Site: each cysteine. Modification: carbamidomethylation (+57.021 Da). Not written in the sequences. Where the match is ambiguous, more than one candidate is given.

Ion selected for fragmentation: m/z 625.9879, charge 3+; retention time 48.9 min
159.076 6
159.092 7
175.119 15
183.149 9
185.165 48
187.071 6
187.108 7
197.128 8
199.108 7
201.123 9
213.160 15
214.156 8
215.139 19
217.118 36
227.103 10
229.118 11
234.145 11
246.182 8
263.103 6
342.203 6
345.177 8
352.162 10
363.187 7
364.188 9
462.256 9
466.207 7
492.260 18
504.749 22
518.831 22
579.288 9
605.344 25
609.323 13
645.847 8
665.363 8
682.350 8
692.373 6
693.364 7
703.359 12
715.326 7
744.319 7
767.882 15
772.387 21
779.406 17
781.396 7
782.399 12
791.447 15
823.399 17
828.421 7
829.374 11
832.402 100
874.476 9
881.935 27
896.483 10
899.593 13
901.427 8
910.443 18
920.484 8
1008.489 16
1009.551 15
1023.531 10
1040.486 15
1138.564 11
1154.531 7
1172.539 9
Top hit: LVEEN[+0.9840]RVDESVLSMVR
Confidence: 98%
Close rivals: none close
Molecular formula: C78H134N22O29S
Theoretical neutral mass: 1874.9408 Da
Mass error: +0.6 ppm
Intensity explained: 40%
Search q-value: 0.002
Annotated peaks:
y14++: 832.402
a2: 185.165
y15++: 881.935
y5: 605.344
y4: 492.260
y14-H2O++: 823.399
b2: 213.160
y1: 175.119
y13++: 767.882
y7: 791.447
y12++: 703.359
b10: 1172.539
y11++: 645.847
y8: 920.484
b10-H2O: 1154.531
b3: 342.203

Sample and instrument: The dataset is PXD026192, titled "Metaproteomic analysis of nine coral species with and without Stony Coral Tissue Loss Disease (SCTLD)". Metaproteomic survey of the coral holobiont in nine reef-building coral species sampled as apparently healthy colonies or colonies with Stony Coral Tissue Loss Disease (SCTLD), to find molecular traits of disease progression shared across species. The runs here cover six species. Recorded for this sample: organism: Dichocoenia stokesii; material: coral nubbin (tissue with skeleton). Proteolysis was carried out with trypsin. Measurements were performed with Orbitrap Fusion Lumos as the instrument.